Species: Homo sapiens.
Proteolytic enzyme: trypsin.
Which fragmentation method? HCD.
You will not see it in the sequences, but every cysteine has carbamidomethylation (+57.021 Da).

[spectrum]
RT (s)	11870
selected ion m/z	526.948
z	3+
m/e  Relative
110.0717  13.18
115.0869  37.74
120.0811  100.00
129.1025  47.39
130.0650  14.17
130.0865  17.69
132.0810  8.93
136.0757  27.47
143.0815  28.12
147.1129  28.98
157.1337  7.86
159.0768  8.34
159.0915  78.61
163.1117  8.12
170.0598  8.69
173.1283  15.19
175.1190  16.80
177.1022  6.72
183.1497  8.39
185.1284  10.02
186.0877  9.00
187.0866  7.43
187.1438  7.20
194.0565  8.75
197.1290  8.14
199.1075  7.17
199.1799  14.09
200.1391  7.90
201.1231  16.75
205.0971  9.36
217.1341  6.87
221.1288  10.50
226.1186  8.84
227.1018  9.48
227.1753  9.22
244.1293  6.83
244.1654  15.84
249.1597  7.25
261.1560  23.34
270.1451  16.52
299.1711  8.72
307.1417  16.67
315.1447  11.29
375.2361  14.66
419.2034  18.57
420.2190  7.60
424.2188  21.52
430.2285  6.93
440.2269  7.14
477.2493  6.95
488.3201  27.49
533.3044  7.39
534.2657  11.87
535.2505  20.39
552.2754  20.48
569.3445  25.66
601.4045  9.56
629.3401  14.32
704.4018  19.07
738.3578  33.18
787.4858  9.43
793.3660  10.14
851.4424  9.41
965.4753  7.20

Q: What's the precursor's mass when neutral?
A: Neutral mass = 3 × (m/z − 1.00728) = 1577.822 Da.

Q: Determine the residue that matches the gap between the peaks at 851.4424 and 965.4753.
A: The separation is 114.0329, consistent with asparagine (N) at residue mass 114.0429.

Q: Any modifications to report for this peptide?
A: No, none to report.

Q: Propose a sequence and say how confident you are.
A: AASSLLANLWQYNK
Confidence: firm

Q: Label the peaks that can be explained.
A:
115.0869: a(2)
129.1025: y(1)-H2O
130.0865: y(1)-NH3
136.0757: Imm-Y
143.0815: b(2)
147.1129: y(1)
159.0915: Imm-W
244.1293: y(2)-NH3
261.1560: y(2)
299.1711: internal LAN
424.2188: y(3)
430.2285: b(5)
534.2657: y(4)-H2O
535.2505: y(4)-NH3
552.2754: y(4)
738.3578: y(5)
851.4424: y(6)
965.4753: y(7)

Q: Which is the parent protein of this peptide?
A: Plakophilin-3 (PKP3, Q9Y446), residues 766 to 779.

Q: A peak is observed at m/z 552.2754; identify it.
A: m/z 552.2754 is identified as y(4), representing the last 4 residues (QYNK), charge 1+.

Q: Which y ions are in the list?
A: y1, y2, y3, y4, y5, y6 and y7.